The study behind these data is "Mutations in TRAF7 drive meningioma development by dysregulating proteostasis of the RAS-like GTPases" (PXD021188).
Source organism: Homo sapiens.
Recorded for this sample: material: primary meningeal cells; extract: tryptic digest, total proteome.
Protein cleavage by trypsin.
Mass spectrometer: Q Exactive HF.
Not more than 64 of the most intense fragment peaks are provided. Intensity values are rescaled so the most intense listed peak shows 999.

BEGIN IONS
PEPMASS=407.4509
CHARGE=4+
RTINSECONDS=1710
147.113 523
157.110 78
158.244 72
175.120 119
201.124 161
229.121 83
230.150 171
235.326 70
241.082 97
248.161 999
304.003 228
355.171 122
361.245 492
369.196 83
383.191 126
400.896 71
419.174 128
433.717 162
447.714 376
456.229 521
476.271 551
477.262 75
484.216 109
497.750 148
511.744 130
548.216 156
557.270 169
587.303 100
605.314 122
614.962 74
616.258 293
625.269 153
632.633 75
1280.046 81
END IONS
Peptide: RGHREEEQEDLTK
Reliability: secure, 99%
Modifications: none
Molecular formula: C65H107N23O26
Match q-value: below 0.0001
Organism: Homo sapiens
Order not shown by the fragments: R1-E6
Fragment ions: {"248.16": "y2", "476.27": "y4", "147.11": "y1", "361.25": "y3", "447.71": "b7²⁺", "230.15": "y2-H2O", "201.12": "int(DL-CO)", "625.27": "b10-NH3²⁺", "511.74": "b8²⁺", "383.19": "b6²⁺", "605.31": "y5", "587.30": "y5-H2O", "229.12": "int(DL)"}